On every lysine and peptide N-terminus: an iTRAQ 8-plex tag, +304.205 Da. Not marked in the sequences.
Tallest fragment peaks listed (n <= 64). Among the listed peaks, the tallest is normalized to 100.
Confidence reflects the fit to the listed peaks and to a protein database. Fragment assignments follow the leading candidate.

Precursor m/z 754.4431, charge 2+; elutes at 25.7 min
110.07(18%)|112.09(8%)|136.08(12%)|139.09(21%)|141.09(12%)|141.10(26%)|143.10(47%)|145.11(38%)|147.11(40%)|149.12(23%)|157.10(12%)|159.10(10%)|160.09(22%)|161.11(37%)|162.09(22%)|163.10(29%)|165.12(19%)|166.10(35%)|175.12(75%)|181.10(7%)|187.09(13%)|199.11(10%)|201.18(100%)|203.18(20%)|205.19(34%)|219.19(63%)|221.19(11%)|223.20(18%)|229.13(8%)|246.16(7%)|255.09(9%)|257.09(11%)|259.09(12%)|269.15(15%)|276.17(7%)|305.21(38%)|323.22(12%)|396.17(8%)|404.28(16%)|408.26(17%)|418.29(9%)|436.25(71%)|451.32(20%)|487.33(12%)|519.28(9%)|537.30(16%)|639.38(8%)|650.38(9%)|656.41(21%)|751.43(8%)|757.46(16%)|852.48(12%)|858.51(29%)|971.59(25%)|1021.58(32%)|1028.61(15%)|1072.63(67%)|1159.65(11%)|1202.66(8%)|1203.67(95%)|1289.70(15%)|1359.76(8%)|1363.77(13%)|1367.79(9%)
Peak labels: 175.12 is y1 +R | 246.16 is y2 +A | 656.41 is y6 | 757.46 is y7 +T | 858.51 is y8 +T | 971.59 is y9 +L | 1072.63 is y10 +T | 436.25 is b1 +M | 537.30 is b2 +T | 650.38 is b3 +L | 751.43 is b4 +T | 852.48 is b5 +T | 229.13 is y2-NH3 | 639.38 is y6-NH3 | 519.28 is b2-H2O | 408.26 is a1 | 112.09 is R-NH3 immonium | 305.21 is intact tag
What it could be:
1. MTLTTPTIVAR (near certain)
Mods: only the fixed ones
Molecular formula: C59[13C]7H118N17[15N]O19S
Cleavages seen: 7 of 10
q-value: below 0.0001
Protein: Nectin cell adhesion molecule 1b (A0A3Q1FJ38)
Neutral mass: 1506.872 Da
Order not fixed by the main ion series: P6-V9

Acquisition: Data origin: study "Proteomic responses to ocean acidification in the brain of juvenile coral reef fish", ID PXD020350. The analysed material came from Acanthochromis polyacanthus. Whole brain proteins from AllPrep flow-through, acetone precipitated, urea lysis, trypsin digestion, Sep-Pak desalting, iTRAQ 8-plex labelling of pooled samples, SCX fractionation into 15 fractions, nanoLC-MS/MS on Q Exactive HF, positive mode, top-10 HCD, three technical replicates. Sample conditions: material: whole brain; time: juvenile, 5 weeks old; extract: protein, tryptic peptides, SCX fractionated; mixed channels: control and elevated CO2 (short-term, long-term, inter-generational) for sensitive and tolerant parental phenotypes. The digestion used trypsin. MS used: Q Exactive HF.